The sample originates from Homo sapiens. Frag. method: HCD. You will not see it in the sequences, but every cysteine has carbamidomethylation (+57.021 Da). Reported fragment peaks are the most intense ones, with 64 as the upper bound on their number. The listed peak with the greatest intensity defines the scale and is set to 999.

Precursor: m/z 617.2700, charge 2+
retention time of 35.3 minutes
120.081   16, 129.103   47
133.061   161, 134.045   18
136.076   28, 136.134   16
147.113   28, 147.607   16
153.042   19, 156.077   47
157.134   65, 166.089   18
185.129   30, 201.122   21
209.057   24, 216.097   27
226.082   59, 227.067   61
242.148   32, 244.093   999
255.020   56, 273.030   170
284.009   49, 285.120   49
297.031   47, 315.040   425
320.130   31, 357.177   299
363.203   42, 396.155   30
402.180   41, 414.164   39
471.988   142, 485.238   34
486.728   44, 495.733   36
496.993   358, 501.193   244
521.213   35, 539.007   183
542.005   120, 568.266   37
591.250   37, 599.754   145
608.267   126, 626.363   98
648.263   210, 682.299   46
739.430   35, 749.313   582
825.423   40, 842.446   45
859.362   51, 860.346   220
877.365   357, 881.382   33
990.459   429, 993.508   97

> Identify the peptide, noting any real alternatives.
1) DQLQTFSEEH (confidence 0.90)

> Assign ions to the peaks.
[(156.077, "y1"), (285.120, "y2"), (414.164, "y3"), (501.193, "y4"), (648.263, "y5"), (749.313, "y6"), (877.365, "y7"), (990.459, "y8"), (495.733, "y8^2+"), (244.093, "b2"), (357.177, "b3"), (485.238, "b4"), (396.155, "y3-H2O"), (859.362, "y7-H2O"), (860.346, "y7-NH3"), (486.728, "y8-H2O^2+"), (226.082, "b2-H2O"), (227.067, "b2-NH3"), (568.266, "b5-H2O"), (216.097, "a2"), (608.267, "p-H2O^2+"), (242.148, "internal QL"), (120.081, "imm(F)")]

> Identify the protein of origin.
Beta-centractin (ACTR1B, P42025), residues 97 to 106; it is shared, with other genes numbering 1.

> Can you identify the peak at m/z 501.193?
m/z 501.193 = y4; the last 4 residues (SEEH), charge 1+.

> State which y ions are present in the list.
y1, y2, y3, y4, y5, y6, y7 and y8.